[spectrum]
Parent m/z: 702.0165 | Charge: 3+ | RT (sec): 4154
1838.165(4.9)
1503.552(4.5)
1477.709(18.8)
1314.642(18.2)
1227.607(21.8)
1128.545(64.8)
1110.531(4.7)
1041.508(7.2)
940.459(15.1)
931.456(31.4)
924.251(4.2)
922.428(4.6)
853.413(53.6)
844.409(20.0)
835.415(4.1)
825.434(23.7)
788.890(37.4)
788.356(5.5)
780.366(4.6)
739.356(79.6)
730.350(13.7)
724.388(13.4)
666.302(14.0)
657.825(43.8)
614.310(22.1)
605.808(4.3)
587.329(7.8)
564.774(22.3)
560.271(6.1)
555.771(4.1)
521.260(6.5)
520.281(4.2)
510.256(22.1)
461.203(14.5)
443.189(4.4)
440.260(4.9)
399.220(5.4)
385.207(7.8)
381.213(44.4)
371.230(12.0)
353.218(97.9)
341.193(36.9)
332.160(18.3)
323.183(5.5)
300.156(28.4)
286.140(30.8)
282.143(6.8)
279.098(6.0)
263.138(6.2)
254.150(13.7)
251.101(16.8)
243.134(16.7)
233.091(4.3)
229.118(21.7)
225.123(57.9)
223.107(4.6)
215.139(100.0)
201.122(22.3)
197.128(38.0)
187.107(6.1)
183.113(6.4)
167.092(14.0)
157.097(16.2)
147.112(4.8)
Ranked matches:
1. ELGVEVYSVSTDTHFVH(cam)K 0.80
2. ELGVEVYSVSTDTHFVHK(cam) 0.05
The fragments leave the site open.
From protein: Alkyl hydroperoxide reductase C (ahpC, P80239); Protein positions: 63-80; Measured neutral mass: 2103.028 Da
Fragment matches under the best match:
ion	m/z
y1	147.11
y2	341.19
y3	440.26
y4	587.33
y5	724.39
y6	825.43
y7	940.46
y8	1041.51
y8^2+	521.26
y9	1128.55
y9^2+	564.77
y10	1227.61
y10^2+	614.31
y11	1314.64
y11^2+	657.83
y12	1477.71
y12^2+	739.36
y13^2+	788.89
y14^2+	853.41
y16^2+	931.46
b2	243.13
b3	300.16
b4	399.22
y2-18	323.18
y9-18	1110.53
y9-18^2+	555.77
y12-18^2+	730.35
y14-18^2+	844.41
b2-18	225.12
b3-18	282.14
b4-18	381.21
b5-18	510.26
a2	215.14
a4	371.23
internal GV	157.10
internal SV	187.11
internal VE-28	201.12
internal YS-28	223.11
internal VE	229.12
internal YS-18	233.09
internal YS	251.10
internal VY	263.14
internal GVE	286.14
internal GVEV	385.21

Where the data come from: The study's record names Escherichia coli and Bacillus subtilis subsp. subtilis 6051-HGW. Sample conditions: strain: ATCC 6051; material: cells; medium: Bacillus minimal medium with glucose; treatment: glucose-2-13C labeling; dose: 0% 13C2 glucose (natural abundance). Digested with trypsin. Data were collected with HCD fragmentation on Q Exactive Plus.